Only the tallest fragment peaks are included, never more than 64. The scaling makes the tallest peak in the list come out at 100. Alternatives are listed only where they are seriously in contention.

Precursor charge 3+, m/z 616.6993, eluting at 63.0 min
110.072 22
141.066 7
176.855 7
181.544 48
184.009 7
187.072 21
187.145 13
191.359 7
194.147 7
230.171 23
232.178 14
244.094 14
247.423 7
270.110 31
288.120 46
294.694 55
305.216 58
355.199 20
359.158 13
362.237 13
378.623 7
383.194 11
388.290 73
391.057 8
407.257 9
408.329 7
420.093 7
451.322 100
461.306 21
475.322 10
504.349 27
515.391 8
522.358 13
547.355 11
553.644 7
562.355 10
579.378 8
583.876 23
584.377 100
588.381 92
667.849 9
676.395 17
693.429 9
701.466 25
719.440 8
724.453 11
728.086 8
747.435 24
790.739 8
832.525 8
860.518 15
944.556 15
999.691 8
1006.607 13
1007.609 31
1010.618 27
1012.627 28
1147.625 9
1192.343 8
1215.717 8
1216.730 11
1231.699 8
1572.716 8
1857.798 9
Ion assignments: 451.322 [y1] | 588.381 [y2] | 294.694 [y2++] | 701.466 [y3] | 944.556 [y5] | 724.453 [y7++] | 187.072 [b2] | 288.120 [b3] | 1147.625 [b8] | 270.110 [b3-H2O] | 383.194 [b4-H2O] | 676.395 [internal-K[+304.2071]NE] | 747.435 [internal-AK[+304.2071]NE] | 110.072 [H immonium] | 305.216 [cleaved tag]
Possible identities:
- ADTIAK[+304.2071]NELHK[+304.2071] | very high
Monoisotopic mass: 1847.0762 Da
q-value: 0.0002
Organism: Mus musculus
Observed mass: 1847.076 Da
Order not shown by the fragments: A1-D2, A5-K6, N7-E8

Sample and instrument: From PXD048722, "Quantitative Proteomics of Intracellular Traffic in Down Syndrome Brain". Biological source: Mus musculus. Experimental condition: strain: Ts65Dn x B6C3F1 offspring; material: cerebral cortex synaptic fraction; extract: Triton-insoluble synaptic fraction. The protease here was trypsin. Mass spectrometer: Orbitrap Fusion.